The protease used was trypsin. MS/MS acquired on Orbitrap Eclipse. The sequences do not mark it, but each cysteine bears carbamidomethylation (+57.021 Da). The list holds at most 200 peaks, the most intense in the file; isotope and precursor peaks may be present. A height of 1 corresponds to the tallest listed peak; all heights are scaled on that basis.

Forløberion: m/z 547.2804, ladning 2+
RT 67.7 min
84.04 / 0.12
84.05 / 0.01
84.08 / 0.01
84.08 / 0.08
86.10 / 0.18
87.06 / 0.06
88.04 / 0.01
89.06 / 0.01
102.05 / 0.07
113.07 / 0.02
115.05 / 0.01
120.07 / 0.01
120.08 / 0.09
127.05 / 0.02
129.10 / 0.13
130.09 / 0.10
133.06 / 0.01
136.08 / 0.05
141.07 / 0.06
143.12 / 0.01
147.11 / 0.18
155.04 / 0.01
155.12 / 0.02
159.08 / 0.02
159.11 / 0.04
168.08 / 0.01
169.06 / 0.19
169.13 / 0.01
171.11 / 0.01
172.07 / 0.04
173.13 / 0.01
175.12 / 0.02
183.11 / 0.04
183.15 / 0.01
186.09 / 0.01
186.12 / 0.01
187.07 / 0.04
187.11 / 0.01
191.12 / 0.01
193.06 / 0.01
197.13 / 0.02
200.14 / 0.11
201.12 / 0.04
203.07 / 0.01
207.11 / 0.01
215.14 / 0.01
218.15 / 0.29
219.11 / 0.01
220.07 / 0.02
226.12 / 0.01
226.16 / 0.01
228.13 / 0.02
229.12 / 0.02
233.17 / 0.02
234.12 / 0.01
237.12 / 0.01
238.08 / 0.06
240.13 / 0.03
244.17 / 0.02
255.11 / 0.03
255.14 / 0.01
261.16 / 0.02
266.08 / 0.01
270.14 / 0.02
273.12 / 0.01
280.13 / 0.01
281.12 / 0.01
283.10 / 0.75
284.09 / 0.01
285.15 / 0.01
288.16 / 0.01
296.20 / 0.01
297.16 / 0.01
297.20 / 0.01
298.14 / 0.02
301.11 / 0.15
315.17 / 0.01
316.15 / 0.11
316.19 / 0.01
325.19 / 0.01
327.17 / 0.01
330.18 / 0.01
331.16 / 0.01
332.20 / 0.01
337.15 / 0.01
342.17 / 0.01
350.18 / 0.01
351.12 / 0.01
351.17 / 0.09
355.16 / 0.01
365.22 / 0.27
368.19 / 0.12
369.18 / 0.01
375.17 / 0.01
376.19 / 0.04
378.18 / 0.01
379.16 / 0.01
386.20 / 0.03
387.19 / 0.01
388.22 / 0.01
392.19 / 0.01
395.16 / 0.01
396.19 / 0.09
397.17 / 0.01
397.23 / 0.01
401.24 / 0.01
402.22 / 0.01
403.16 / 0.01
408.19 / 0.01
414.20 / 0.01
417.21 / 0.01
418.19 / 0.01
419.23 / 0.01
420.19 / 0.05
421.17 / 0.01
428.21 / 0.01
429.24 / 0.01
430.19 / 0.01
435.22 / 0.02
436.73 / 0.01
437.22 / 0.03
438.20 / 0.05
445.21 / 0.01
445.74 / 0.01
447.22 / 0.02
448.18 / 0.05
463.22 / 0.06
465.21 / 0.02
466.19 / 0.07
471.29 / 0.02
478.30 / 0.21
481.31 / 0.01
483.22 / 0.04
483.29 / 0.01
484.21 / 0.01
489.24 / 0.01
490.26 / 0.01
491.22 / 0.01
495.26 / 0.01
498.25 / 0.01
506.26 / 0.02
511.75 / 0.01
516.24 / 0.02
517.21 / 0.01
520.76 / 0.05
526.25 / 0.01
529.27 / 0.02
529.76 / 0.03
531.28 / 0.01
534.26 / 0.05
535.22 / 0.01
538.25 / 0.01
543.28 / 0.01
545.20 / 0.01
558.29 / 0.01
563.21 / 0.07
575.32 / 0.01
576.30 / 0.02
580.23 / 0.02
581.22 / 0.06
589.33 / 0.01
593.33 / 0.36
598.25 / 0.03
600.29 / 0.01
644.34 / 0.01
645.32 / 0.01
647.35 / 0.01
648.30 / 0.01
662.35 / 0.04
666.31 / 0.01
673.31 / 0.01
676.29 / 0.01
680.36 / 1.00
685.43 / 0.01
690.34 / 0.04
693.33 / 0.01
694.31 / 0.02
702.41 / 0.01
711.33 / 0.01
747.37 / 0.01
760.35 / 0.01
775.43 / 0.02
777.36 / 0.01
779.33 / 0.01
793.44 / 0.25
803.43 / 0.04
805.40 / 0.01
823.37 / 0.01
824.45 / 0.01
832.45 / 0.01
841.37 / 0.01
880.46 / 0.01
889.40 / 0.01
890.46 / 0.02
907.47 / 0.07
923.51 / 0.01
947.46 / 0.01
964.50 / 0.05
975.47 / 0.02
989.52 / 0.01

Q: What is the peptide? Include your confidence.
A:
  EGNLSDLFAK 0.99

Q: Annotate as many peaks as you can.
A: 147.11 -> y1; 218.15 -> y2; 365.22 -> y3; 478.30 -> y4; 593.33 -> y5; 680.36 -> y6; 793.44 -> y7; 397.23 -> y7 2+; 964.50 -> y9; 187.07 -> b2; 301.11 -> b3; 414.20 -> b4; 129.10 -> y1-H2O; 130.09 -> y1-NH3; 200.14 -> y2-H2O; 201.12 -> y2-NH3; 575.32 -> y5-H2O; 576.30 -> y5-NH3; 662.35 -> y6-H2O; 775.43 -> y7-H2O; 388.22 -> y7-H2O 2+; 890.46 -> y8-NH3; 445.74 -> y8-NH3 2+; 169.06 -> b2-H2O; 283.10 -> b3-H2O; 284.09 -> b3-NH3; 396.19 -> b4-H2O; 397.17 -> b4-NH3; 483.22 -> b5-H2O; 484.21 -> b5-NH3; 598.25 -> b6-H2O; 711.33 -> b7-H2O; 102.05 -> a1; 159.08 -> a2; 273.12 -> a3; 386.20 -> a4; 172.07 -> internal GN; 191.12 -> internal FA-CO; 203.07 -> internal SD; 219.11 -> internal FA; 228.13 -> internal NL; 229.12 -> internal DL; 233.17 -> internal LF-CO; 261.16 -> internal LF; 285.15 -> internal GNL; 297.16 -> internal NLS-H2O; 298.14 -> internal LSD-H2O; 315.17 -> internal NLS; 316.15 -> internal LSD; 332.20 -> internal LFA; 376.19 -> internal DLF; 429.24 -> internal LSDL; 430.19 -> internal NLSD; 447.22 -> internal DLFA; 463.22 -> internal SDLF; 84.04 -> immonium E-H2O; 84.08 -> immonium K-NH3; 86.10 -> immonium L/I; 87.06 -> immonium N; 88.04 -> immonium D; 120.08 -> immonium F

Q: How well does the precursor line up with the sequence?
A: Calculated m/z 547.2798 implies an error of +1.0 ppm.

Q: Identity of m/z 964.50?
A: The signal at m/z 964.50 corresponds to y9, namely the last 9 residues (GNLSDLFAK), charge 1+.

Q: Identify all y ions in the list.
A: y1, y2, y3, y4, y5, y6, y7 and y9.